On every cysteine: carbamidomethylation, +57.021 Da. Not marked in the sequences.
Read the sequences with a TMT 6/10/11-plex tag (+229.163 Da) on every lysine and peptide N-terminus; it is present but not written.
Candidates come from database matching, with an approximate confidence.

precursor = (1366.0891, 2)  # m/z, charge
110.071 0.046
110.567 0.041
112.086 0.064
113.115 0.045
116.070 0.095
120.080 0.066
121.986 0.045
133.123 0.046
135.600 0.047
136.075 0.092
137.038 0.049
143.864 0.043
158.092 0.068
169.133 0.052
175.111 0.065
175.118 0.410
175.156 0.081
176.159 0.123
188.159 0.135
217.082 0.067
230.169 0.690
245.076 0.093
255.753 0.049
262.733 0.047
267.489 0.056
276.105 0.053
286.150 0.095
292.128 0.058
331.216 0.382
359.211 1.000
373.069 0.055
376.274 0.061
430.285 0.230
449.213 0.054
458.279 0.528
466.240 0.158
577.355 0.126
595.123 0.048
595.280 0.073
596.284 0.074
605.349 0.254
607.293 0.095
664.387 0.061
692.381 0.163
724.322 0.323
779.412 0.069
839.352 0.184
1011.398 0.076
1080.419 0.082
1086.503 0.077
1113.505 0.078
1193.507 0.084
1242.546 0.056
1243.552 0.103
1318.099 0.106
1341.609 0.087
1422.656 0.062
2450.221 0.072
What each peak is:
y1 175.118
y3 466.240
y4 595.280
y5 724.322
y6 839.352
y8 1011.398
b1 359.211
b2 458.279
b3 605.349
b4 692.381
b5 779.412
b8 1113.505
b9 1242.546
b10 1341.609
y1-NH3 158.092
y2-NH3 286.150
y3-NH3 449.213
y9-H3PO4 1080.419
y10-H3PO4 1193.507
a1 331.216
a2 430.285
a3 577.355
a4 664.387
int SE 217.082
int DE 245.076
int YQ 292.128
imm(R-NH3) 112.086
imm(F) 120.080
imm(Y) 136.075
cleaved tag 230.169
Candidate: EVFSSCSSEVVLS[Phospho]GDDEEYQR
Confidence: confident, 99%
Molecular formula: C108[13C]4H173N27[15N]O47PS | Calculated mass: 2730.1571 Da | Mass error: +2.4 ppm | Intensity explained: 76% | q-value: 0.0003 | Protein: Neuroblast differentiation-associated protein AHNAK (AHNAK, Q09666) | Residues the ladder does not order: C6-S8, V11-S13, G14-D15, Y19-Q20

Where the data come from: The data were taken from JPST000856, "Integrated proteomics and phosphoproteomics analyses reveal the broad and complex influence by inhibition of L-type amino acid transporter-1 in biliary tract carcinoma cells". organism=Homo sapiens. Four biliary tract cancer cell lines were treated with the LAT1-specific inhibitor JPH203 to examine changes in protein expression and phosphorylation signalling. Treated and control samples of each cell line were labelled with tandem mass tags and analysed as whole proteome and as IMAC-enriched phosphoproteome, each labelled set split into several fractions. Digestion was done with trypsin. Spectra were acquired on Q Exactive.